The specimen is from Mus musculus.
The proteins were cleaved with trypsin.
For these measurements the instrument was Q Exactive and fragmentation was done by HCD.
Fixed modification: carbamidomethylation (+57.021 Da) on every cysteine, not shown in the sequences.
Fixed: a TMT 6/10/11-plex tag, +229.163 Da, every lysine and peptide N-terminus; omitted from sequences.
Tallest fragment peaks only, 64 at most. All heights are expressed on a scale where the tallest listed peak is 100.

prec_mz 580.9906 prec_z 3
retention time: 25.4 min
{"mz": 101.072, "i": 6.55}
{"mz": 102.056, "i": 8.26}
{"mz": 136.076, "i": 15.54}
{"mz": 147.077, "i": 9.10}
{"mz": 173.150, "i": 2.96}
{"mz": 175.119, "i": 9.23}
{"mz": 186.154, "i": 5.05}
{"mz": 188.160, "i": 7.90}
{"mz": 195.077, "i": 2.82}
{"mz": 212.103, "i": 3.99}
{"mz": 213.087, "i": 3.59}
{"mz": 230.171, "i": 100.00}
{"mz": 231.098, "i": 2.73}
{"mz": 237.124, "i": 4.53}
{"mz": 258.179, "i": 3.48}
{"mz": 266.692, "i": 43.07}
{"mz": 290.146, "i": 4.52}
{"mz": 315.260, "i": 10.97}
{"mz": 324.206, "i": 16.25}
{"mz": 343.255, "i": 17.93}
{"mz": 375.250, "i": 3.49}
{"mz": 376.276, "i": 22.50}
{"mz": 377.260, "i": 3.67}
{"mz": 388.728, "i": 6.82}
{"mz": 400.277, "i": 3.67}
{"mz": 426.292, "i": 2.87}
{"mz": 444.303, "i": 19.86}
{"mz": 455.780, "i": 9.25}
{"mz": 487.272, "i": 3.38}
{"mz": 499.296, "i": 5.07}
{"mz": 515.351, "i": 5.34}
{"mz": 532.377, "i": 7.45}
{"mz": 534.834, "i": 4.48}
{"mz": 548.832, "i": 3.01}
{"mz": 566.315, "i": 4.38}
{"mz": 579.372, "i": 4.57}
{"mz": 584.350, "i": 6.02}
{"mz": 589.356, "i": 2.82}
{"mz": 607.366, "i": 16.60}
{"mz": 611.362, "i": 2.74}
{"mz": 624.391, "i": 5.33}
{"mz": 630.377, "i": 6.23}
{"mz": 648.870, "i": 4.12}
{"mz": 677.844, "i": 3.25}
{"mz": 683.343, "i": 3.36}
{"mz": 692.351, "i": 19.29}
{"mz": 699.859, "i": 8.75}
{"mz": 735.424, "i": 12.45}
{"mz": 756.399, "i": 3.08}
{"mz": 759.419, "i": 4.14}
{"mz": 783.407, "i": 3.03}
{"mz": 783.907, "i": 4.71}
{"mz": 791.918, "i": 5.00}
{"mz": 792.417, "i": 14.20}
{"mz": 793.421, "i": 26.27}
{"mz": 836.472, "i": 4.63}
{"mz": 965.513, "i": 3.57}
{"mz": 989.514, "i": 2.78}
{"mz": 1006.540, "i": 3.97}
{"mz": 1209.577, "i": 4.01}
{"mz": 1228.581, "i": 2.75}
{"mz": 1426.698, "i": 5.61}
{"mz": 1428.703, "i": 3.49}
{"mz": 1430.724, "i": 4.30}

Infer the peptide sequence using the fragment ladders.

From precursor m/z 580.9906 and charge 3+, the neutral mass comes to 1739.950 Da.

For the y series, read from the C-terminus and start from water plus a proton (19.018):
y1 376.276: +357.258 = K(+229.16)
y2 532.377: +156.101 = R
y 1006.540: +474.163 = an unread stretch
MH+ minus the last y ion: 734.42 = an unread stretch

Stepping through the b ions from the N-terminus, beginning from a proton (1.007):
b1 343.255: +342.248 = L/I with the terminal +229.16
b2 444.303: +101.048 = T
b3 607.366: +163.063 = Y
b4 735.424: +128.058 = Q
b5 836.472: +101.048 = T
b6 965.513: +129.041 = E
b8 1209.577: +244.064 = a gap that could be D + E
Final b -> MH+ less water: 513.37 = a gap that could be K(+229.16) + R

These steps get as far as LTYQTE<244.064>RK, leaving the gaps open. L is written for L/I.

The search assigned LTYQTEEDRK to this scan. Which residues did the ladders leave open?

244.064 Da is ED, whose residues add up to 244.070.
Whole peptide: calculated 1739.946 Da, measured 1739.950.

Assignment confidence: almost certain
Ion assignments:
m/z 376.28: y1 +K
m/z 532.38: y2 +R
m/z 266.69: y2^2
m/z 324.21: y3^2 +D
m/z 388.73: y4^2 +E
m/z 1006.54: y6 +TE
m/z 699.86: y9^2 +TYQ
m/z 343.26: b1 +L
m/z 444.30: b2 +T
m/z 607.37: b3 +Y
m/z 735.42: b4 +Q
m/z 836.47: b5 +T
m/z 965.51: b6 +E
m/z 1209.58: b8 +ED
m/z 683.34: b9^2 +R
m/z 515.35: y2-NH3
m/z 258.18: y2-NH3^2
m/z 630.38: y3-NH3
m/z 759.42: y4-NH3
m/z 989.51: y6-NH3
m/z 426.29: b2-H2O
m/z 589.36: b3-H2O
m/z 315.26: a1
m/z 579.37: a3
m/z 213.09: internal TE-H2O
m/z 231.10: internal TE
m/z 101.07: imm(Q)
m/z 102.06: imm(E)
m/z 136.08: imm(Y)
m/z 230.17: intact tag